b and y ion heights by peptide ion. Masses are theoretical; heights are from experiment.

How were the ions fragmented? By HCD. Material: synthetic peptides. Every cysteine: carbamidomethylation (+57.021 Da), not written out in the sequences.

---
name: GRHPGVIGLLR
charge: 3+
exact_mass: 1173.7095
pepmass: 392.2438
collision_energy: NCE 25
mz: [458.309, 571.393, 351.189, 253.135, 302.669, 604.331, 412.771, 505.263, 727.482, 214.130, 670.461, 359.211, 286.200, 401.287, 175.119, 288.203, 387.722, 176.098, 224.624, 444.264, 824.535, 774.437, 717.415, 201.147, 335.734, 500.806, 887.521, 229.658, 448.242, 481.301]
int: [1000, 547, 495, 453, 390, 356, 344, 198, 135, 132, 114, 96, 91, 83, 70, 57, 49, 31, 19, 18, 15, 11, 6, 5, 4, 3, 3, 2, 2, 2]
ion: ["y4", "y5", "b3", "b5(2+)", "b6(2+)", "b6", "y8(2+)", "b5", "y7", "b2", "y6", "b7(2+)", "y5(2+)", "y3", "y1", "y2", "b8(2+)", "b3(2+)", "b4(2+)", "b9(2+)", "y8", "b8", "b7", "y3(2+)", "y6(2+)", "b10(2+)", "b9", "y4(2+)", "b4", "y9(2+)"]

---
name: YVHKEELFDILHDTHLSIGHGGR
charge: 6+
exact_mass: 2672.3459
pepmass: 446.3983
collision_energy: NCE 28
mz: [483.242, 429.550, 467.244, 467.254, 345.521, 342.183, 289.162, 581.282, 543.281, 683.358, 398.725, 504.939, 596.326, 242.125, 643.821, 575.292, 592.304, 213.614, 266.152, 517.778, 263.139, 426.221, 400.198, 383.863, 700.363, 298.667, 1161.557, 637.824, 796.442, 311.839, 175.119, 232.140, 145.085]
int: [1000, 755, 413, 413, 368, 328, 326, 312, 276, 234, 174, 167, 156, 153, 150, 144, 143, 114, 111, 109, 92, 91, 76, 66, 65, 64, 57, 49, 42, 38, 36, 29, 24]
ion: ["y5", "y12(3+)", "y13(3+)", "y9(2+)", "y10(3+)", "y7(2+)", "y3", "b9(2+)", "y15(3+)", "y7", "y8(2+)", "y14(3+)", "y6", "y5(2+)", "y12(2+)", "y11(2+)", "y16(3+)", "y4(2+)", "y8(3+)", "y10(2+)", "b2", "y4", "b3", "y11(3+)", "y13(2+)", "y6(2+)", "b9", "b10(2+)", "y8", "y9(3+)", "y1", "y2", "y3(2+)"]

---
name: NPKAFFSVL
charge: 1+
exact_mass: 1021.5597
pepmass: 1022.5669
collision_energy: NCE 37
mz: [411.235, 340.198, 212.103, 558.303, 705.372]
int: [1000, 554, 275, 213, 73]
ion: ["b4", "b3", "b2", "b5", "b6"]

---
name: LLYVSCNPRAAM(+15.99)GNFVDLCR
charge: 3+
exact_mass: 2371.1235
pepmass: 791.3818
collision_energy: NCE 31
mz: [942.419, 227.175, 1073.485, 991.953, 898.903, 448.234, 390.239, 761.866, 818.888, 662.329, 175.119, 563.261, 980.462, 809.397, 1130.027, 489.307, 335.150]
int: [1000, 651, 568, 481, 255, 254, 245, 137, 102, 81, 74, 70, 59, 53, 15, 12, 12]
ion: ["y16(2+)", "b2", "y18(2+)", "y17(2+)", "y15(2+)", "y3", "b3", "y13(2+)", "y14(2+)", "y5", "y1", "y4", "y8", "y6", "y19(2+)", "b4", "y2"]

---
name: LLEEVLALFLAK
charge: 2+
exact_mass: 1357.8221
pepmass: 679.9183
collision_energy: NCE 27
mz: [775.508, 1132.661, 662.424, 227.175, 1003.619, 874.576, 485.261, 478.302, 147.113, 591.386, 218.150]
int: [1000, 874, 810, 803, 596, 478, 232, 228, 184, 171, 138]
ion: ["y7", "y10", "y6", "b2", "y9", "y8", "b4", "y4", "y1", "y5", "y2"]

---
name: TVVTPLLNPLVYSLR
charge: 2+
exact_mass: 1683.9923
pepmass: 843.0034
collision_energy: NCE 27
mz: [642.887, 1284.767, 201.123, 401.239, 693.411, 300.192, 847.504, 961.547, 1385.815, 1074.631, 538.298, 1484.884, 175.119, 1187.715, 375.235, 637.367, 724.460, 742.945, 611.376, 498.292, 750.451, 288.203, 424.255]
int: [1000, 911, 797, 419, 416, 405, 375, 356, 186, 149, 121, 90, 69, 67, 59, 50, 41, 27, 27, 21, 20, 18, 15]
ion: ["y11(2+)", "y11", "b2", "b4", "y12(2+)", "b3", "y7", "y8", "y12", "y9", "y4", "y13", "y1", "y10", "y3", "y5", "b7", "y13(2+)", "b6", "b5", "y6", "y2", "y7(2+)"]

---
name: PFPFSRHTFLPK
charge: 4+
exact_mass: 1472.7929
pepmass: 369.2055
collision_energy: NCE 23
mz: [410.565, 244.166, 459.587, 245.128, 559.283, 357.250, 566.817, 615.825, 435.224, 147.113, 615.343, 485.748, 373.191, 493.283, 303.186, 504.318, 324.168, 290.485, 605.366, 342.181]
int: [1000, 381, 346, 253, 217, 200, 200, 196, 151, 144, 141, 94, 82, 76, 75, 67, 43, 40, 23, 16]
ion: ["y10(3+)", "y2", "y11(3+)", "b2", "b9(2+)", "y3", "y9(2+)", "b10(2+)", "b7(2+)", "y1", "y10(2+)", "b8(2+)", "b9(3+)", "y8(2+)", "y5(2+)", "y4", "b8(3+)", "b7(3+)", "y5", "b3"]

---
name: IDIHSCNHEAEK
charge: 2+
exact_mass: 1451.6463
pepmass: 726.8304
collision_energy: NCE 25
mz: [727.337, 612.775, 556.233, 974.400, 653.778, 479.261, 670.288, 1106.468, 887.368, 347.193, 1111.458, 476.235, 1177.505, 1306.548, 276.155, 566.293, 589.256, 147.113, 977.426, 553.738, 229.118]
int: [1000, 166, 61, 51, 39, 25, 21, 14, 14, 13, 12, 11, 10, 9, 8, 7, 7, 6, 5, 4, 3]
ion: ["y6", "y10(2+)", "y9(2+)", "y8", "b11(2+)", "b4", "y11(2+)", "b9", "y7", "y3", "y9", "y4", "b10", "b11", "y2", "b5", "b10(2+)", "y1", "b8", "b9(2+)", "b2"]

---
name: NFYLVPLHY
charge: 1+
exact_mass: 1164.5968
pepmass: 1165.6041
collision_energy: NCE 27
mz: [529.277, 319.140, 425.182, 538.266, 628.345, 637.334, 984.530, 262.119, 741.429, 904.493, 432.224, 734.387, 847.471, 1051.561]
int: [1000, 259, 222, 200, 96, 84, 82, 49, 30, 28, 28, 22, 17, 6]
ion: ["y4", "y2", "b3", "b4", "y5", "b5", "b8", "b2", "y6", "y7", "y3", "b6", "b7", "y8"]